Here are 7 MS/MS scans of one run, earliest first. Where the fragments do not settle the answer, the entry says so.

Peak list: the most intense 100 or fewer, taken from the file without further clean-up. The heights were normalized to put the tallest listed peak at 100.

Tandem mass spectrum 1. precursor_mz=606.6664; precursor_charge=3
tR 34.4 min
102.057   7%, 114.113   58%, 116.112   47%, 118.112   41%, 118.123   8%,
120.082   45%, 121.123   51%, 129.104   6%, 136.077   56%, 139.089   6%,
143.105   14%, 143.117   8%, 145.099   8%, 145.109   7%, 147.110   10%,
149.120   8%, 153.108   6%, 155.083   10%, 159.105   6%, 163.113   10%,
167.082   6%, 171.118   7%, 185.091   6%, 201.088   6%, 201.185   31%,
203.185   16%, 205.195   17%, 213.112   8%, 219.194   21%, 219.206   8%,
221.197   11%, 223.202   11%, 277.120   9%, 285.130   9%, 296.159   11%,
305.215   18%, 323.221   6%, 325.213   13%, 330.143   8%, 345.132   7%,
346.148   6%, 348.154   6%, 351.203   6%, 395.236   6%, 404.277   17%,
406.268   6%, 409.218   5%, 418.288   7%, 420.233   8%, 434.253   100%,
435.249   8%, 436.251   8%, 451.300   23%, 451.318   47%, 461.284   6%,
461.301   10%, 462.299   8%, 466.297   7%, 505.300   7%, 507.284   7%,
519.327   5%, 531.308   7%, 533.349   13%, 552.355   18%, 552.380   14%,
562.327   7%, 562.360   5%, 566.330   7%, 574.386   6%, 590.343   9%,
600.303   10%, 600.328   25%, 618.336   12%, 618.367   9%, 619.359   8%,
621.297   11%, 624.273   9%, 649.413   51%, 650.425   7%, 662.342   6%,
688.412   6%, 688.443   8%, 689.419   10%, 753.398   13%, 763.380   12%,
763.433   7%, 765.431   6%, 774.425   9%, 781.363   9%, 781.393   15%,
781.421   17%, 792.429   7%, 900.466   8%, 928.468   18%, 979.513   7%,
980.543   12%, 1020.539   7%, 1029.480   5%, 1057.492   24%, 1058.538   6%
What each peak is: y1 451.318; b1 434.253; b2 505.300; b3 618.367; b5 792.429; b7 1020.539; y4-NH3 781.421; b5-H2O 774.425; reporter 114.113; reporter 116.112; reporter 118.112; reporter 118.123
Peptide call: (+304.21)-EALSSVEAFEK(+304.21) [0.99]
Elemental formula: C67[13C]14H132N18[15N]2O26; Calculated mass: 1817.0032 Da; Error: -14.2 ppm; Protein's organism: Felis catus

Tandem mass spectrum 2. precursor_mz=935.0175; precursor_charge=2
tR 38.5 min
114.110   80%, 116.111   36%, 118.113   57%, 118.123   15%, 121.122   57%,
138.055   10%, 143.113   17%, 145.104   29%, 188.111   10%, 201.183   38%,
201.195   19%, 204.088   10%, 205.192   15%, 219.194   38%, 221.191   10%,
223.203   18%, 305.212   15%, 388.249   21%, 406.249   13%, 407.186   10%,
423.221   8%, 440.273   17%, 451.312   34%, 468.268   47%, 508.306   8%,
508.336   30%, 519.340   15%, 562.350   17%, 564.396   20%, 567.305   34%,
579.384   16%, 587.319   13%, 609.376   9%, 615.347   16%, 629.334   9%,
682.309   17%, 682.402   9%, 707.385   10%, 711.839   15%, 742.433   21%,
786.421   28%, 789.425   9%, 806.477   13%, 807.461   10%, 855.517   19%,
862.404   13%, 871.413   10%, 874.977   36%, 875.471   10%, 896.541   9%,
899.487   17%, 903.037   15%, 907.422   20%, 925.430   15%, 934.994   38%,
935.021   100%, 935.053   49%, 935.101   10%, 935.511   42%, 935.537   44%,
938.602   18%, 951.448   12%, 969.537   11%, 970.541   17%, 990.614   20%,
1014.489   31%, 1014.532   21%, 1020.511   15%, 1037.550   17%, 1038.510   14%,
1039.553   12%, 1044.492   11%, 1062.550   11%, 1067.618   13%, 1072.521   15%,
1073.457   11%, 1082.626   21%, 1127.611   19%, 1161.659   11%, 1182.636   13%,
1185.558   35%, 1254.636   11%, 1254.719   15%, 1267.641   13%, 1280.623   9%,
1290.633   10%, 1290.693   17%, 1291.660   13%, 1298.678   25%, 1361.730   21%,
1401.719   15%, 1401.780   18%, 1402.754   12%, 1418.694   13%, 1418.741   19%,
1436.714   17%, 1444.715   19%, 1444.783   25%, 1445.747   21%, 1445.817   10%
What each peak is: y1 451.312; y2 579.384; y3 742.433; y4 855.517; y5 970.541; y9 1254.719; y10 1401.780; b1 468.268; b2 615.347; b5 786.421; b6 899.487; b7 1014.532; b8 1127.611; b9 1290.693; b10 1418.741; y2-NH3 562.350; b10-NH3 1401.719; a1 440.273; tag ion 305.212; reporter 114.110; reporter 116.111; reporter 118.113; reporter 121.122
Peptide call: (+304.21)-YFGGGLDLYQK(+304.21) [0.99]
Elemental formula: C74[13C]14H133N19[15N]2O23; Calculated mass: 1868.0294 Da; Error: -4.8 ppm; Protein's organism: Felis catus

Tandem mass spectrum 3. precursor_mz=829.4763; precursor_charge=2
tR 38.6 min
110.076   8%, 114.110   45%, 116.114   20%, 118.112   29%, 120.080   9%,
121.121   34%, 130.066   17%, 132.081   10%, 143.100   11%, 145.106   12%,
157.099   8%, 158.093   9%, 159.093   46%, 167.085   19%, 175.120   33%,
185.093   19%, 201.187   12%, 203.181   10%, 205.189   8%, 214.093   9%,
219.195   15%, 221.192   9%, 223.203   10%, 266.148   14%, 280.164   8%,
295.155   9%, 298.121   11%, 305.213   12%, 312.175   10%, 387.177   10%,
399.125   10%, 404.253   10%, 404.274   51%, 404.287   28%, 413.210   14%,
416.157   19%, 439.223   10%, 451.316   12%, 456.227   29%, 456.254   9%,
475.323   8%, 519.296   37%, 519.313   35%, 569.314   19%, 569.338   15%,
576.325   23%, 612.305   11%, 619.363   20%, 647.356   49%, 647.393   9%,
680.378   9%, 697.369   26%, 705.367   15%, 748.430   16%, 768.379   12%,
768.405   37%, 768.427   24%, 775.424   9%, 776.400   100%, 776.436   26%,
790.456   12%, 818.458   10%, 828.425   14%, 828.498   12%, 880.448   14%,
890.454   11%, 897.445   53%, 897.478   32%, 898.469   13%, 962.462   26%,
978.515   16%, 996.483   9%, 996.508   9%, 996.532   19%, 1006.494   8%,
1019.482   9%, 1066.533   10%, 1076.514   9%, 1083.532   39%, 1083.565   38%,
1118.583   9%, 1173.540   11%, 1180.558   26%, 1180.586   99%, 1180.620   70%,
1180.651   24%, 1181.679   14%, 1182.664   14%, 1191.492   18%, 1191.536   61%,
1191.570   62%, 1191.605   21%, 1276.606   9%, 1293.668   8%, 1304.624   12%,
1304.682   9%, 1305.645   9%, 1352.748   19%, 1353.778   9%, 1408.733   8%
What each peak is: y1 451.316; b1 404.287; b2 475.323; b4 705.367; b5 818.458; tag ion 305.213; reporter 114.110; reporter 116.114; reporter 118.112; reporter 121.121
Peptide call: (+304.21)-VADDLLFEK(+304.21) [0.55]

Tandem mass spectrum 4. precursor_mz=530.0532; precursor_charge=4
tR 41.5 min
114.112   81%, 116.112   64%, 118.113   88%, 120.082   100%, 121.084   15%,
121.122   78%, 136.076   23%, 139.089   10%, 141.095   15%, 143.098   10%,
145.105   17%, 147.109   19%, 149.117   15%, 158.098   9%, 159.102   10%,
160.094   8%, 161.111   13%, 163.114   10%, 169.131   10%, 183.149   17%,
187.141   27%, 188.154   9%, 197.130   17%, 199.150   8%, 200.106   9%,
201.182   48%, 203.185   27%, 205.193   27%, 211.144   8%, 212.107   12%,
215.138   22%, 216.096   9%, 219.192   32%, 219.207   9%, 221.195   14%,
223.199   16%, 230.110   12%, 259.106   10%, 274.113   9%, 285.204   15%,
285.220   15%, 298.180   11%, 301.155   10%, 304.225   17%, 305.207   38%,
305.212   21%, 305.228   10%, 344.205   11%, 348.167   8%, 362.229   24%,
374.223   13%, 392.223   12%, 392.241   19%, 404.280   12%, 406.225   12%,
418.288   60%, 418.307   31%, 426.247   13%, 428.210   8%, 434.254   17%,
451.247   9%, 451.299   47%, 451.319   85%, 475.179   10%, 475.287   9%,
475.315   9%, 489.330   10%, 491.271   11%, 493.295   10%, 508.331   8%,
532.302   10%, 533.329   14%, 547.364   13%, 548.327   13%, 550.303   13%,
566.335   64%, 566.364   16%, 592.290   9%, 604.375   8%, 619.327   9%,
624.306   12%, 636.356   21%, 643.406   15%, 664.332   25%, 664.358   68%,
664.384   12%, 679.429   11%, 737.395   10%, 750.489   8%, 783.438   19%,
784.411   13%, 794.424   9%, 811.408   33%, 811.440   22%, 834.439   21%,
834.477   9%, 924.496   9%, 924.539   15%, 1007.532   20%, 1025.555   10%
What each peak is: y1 451.319; y2 566.335; y3 679.429; b1 392.241; b2 493.295; b3 550.303; b4 664.358; b5 811.440; b6 924.496; b7 1025.555; y2-H2O 548.327; b2-H2O 475.287; b3-H2O 532.302; b7-H2O 1007.532; tag ion 305.212; reporter 114.112; reporter 116.112; reporter 118.113; reporter 121.122
Peptide call: (+304.21)-STGNFLTLTQAIDK(+304.21) [0.99]
Elemental formula: C80[13C]14H157N23[15N]2O29; Calculated mass: 2116.1989 Da; Error: -7.2 ppm; Protein's organism: Felis catus

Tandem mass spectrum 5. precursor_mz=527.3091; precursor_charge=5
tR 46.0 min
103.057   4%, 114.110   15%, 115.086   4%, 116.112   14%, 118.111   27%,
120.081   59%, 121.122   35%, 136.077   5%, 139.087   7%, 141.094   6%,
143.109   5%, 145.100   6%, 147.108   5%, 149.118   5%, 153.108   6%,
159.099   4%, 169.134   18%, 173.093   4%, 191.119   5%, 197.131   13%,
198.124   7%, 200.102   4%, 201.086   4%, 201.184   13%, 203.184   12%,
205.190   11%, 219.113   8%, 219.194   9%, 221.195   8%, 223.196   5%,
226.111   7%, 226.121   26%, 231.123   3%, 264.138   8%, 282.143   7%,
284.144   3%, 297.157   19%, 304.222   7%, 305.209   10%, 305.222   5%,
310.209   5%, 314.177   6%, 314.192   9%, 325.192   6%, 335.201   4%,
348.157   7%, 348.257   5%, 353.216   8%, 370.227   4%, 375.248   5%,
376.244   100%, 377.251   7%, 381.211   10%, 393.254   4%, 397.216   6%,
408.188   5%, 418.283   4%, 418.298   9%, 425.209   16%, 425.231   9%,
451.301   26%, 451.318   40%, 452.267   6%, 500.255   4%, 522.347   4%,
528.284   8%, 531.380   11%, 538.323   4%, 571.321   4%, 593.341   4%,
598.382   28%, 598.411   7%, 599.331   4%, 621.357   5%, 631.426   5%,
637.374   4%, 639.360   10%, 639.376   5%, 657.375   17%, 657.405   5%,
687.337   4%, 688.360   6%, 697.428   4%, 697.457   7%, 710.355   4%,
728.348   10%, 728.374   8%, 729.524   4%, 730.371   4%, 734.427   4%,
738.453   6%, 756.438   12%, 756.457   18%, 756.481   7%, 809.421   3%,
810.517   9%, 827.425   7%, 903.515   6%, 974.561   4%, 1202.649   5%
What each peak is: y1 451.318; y2 598.382; y3 697.457; b1 376.244; b4 657.375; b5 756.457; b6 903.515; b7 974.561; b9 1202.649; b4-H2O 639.376; b5-H2O 738.453; a1 348.257; int PPS 282.143; int PVL 310.209; int PPSV 381.211; int PQAQ 425.209; tag ion 305.209; reporter 114.110; reporter 116.112; reporter 118.111; reporter 121.122; b1 13C 377.251
Peptide call: (+304.21)-APPSVFAEVPQAQPVLVFK(+304.21) [0.99]
Elemental formula: C111[13C]14H198N28[15N]2O31; Calculated mass: 2631.5250 Da; Error: -6.0 ppm; Protein's organism: Felis catus

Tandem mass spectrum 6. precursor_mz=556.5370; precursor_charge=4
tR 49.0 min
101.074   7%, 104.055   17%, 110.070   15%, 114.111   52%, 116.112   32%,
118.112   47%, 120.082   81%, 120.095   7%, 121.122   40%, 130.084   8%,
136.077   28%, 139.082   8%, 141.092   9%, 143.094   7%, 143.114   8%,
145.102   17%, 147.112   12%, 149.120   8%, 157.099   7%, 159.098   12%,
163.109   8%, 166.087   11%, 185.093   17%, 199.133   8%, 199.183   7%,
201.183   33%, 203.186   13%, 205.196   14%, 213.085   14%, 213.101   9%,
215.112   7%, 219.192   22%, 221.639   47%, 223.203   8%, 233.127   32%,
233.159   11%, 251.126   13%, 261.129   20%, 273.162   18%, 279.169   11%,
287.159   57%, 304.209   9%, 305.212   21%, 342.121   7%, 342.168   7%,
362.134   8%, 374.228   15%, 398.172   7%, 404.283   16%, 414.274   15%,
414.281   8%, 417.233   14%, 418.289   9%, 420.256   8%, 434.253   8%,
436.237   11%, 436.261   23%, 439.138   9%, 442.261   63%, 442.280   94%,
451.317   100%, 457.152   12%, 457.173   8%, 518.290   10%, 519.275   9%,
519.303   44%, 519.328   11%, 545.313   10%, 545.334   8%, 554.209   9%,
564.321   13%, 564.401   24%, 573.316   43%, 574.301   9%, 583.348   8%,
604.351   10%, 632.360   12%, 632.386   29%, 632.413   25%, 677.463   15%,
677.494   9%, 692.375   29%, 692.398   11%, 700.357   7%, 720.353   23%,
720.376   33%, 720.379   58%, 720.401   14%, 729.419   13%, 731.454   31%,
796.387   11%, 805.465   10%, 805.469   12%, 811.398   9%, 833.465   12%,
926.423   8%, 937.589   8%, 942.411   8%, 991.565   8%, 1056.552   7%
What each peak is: b1 436.261; b2 564.321; b6 1056.552; imm. Q 101.074; imm. M 104.055; imm. Y 136.077; reporter 114.111; reporter 116.112; reporter 118.112; reporter 121.122
Peptide call: (+304.21)-MQYSLEYFQFMK(+304.21) [0.90]
Elemental formula: C90[13C]14H155N21[15N]2O26S2; Calculated mass: 2222.1365 Da; Error: -7.9 ppm; Protein's organism: Felis catus

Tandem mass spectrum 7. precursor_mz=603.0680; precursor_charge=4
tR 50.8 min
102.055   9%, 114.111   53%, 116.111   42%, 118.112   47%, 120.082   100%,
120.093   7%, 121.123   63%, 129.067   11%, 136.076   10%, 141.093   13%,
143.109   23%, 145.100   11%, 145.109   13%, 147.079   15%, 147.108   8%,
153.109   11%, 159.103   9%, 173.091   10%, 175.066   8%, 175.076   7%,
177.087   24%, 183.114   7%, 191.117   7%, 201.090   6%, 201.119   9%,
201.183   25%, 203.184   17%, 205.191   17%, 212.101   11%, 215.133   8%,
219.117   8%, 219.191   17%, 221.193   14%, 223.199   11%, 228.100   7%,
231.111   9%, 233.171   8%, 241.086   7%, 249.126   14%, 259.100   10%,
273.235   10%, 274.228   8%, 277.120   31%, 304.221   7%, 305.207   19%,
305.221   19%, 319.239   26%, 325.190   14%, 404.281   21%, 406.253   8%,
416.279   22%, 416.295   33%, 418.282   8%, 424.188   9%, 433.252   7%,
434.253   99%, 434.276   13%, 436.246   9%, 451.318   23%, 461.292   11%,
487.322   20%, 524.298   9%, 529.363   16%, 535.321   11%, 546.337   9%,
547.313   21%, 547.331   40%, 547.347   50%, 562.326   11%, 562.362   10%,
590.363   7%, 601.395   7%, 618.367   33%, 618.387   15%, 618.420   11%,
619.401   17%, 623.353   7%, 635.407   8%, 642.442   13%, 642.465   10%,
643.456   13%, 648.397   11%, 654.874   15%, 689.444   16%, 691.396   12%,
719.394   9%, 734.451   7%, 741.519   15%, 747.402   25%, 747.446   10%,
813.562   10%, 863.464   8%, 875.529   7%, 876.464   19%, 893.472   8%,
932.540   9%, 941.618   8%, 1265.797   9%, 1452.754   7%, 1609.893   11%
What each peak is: y2 177.087; b1 434.253; b2 547.347; b3 618.367; b4 747.402; b5 876.464; b6(2+) 654.874; b7(2+) 719.394; b9 1609.893; a1 406.253; imm. E 102.055; reporter 114.111; reporter 116.111; reporter 118.112; reporter 121.123
Peptide call: (+304.21)-ELAEEK(+304.21)ETAFEFLSSA [0.99]
Elemental formula: C94[13C]14H169N23[15N]2O36; Calculated mass: 2408.2572 Da; Error: -5.9 ppm; Protein's organism: Felis catus

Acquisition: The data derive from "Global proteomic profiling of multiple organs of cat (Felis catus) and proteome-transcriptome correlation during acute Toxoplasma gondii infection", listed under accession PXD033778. The sample was sourced from Felis catus. Proteins were digested with trypsin. MS/MS acquired on TripleTOF 5600.